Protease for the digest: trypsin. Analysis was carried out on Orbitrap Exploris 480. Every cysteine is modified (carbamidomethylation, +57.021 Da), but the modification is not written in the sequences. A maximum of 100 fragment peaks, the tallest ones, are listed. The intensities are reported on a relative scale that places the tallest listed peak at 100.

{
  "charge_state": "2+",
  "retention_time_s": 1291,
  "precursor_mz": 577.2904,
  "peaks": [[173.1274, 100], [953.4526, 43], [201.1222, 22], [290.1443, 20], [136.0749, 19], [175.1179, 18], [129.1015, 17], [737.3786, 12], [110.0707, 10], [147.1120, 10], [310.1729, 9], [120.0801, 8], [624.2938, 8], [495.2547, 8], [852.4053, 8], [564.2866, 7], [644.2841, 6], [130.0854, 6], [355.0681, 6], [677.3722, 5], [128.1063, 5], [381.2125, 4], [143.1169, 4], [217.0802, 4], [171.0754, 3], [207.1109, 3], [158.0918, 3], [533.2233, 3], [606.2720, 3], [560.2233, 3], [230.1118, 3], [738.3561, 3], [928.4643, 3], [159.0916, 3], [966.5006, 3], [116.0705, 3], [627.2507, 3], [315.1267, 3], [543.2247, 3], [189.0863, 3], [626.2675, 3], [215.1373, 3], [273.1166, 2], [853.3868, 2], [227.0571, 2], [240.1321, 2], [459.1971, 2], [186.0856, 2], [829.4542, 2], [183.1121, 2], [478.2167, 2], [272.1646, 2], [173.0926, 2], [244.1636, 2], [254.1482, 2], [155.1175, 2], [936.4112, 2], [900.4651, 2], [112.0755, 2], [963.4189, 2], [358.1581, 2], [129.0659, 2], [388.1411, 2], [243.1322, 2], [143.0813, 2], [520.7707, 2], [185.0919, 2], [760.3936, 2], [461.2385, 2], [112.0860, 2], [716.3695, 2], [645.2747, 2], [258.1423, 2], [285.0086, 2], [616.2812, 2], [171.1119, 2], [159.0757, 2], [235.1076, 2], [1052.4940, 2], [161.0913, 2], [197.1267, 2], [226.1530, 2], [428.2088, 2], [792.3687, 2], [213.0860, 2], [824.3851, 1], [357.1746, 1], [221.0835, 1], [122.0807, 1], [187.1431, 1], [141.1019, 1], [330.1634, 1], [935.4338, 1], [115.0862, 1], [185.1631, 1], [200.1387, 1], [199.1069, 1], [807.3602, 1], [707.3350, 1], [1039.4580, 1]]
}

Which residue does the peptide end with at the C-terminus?
Residue: lysine (K).

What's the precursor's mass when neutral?
Take the m/z, subtract 1.00728, multiply what remains by 2, and you get 1152.566 Da.

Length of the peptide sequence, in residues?
Number of residues: 10.

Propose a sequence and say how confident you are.
TVTDLENAYK
Reliability: 99%

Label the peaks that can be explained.
129.1015: y1-H2O+
130.0854: y1-NH3+
136.0749: Y immonium
147.1120: y1+
158.0918: internal-NA-CO
173.1274: a2+
183.1121: b2-H2O+
186.0856: internal-NA
189.0863: internal-TD-CO
201.1222: b2+
207.1109: internal-AY-CO
215.1373: internal-LE-CO
217.0802: internal-TD
235.1076: internal-AY
243.1322: internal-LE
310.1729: y2+
315.1267: internal-ENA
330.1634: internal-TDL
357.1746: internal-LEN
358.1581: internal-DLE
381.2125: y3+
428.2088: internal-LENA
495.2547: y4+
624.2938: y5+
737.3786: y6+
852.4053: y7+
935.4338: y8-H2O+
953.4526: y8+

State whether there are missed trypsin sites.
None were missed.